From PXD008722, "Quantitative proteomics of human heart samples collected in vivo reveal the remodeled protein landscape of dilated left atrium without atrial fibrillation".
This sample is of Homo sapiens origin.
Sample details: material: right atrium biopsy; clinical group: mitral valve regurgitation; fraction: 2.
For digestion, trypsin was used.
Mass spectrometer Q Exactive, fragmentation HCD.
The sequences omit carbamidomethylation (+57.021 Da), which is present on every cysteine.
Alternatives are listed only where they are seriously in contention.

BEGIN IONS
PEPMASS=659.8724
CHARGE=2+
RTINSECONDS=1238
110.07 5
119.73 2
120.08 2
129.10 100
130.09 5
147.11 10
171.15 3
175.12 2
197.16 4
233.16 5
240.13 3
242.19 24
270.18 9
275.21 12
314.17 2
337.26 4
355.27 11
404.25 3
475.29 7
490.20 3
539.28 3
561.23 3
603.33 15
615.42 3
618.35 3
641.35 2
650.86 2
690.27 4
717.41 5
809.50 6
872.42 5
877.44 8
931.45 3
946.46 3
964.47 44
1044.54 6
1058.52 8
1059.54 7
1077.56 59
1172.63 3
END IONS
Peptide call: LKISCLEAEKK - 0.99
Modifications: only the fixed ones
Formula: C57H103N15O18S
Monoisotopic mass: 1317.7326 Da
Precursor mass error: -1.8 ppm
Intensity explained: 82%
Bond coverage: 9 of 10
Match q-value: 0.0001
Protein: Exocyst complex component 1 (EXOC1, Q9NV70)
Order not fixed by the main ion series: L6-E7
Peak assignments: 129.10: y1-H2O+, 130.09: y1-NH3+, 147.11: y1+, 242.19: b2+, 275.21: y2+, 314.17: int(LEA), 337.26: b3-H2O+, 355.27: b3+, 404.25: y3+, 475.29: y4+, 490.20: int(SCLE), 539.28: y9++, 603.33: y10++, 650.86: precursor-H2O++, 717.41: y6+, 877.44: y7+, 946.46: y8-H2O+, 964.47: y8+, 1044.54: b9+, 1059.54: y9-H2O+, 1077.56: y9+, 1172.63: b10+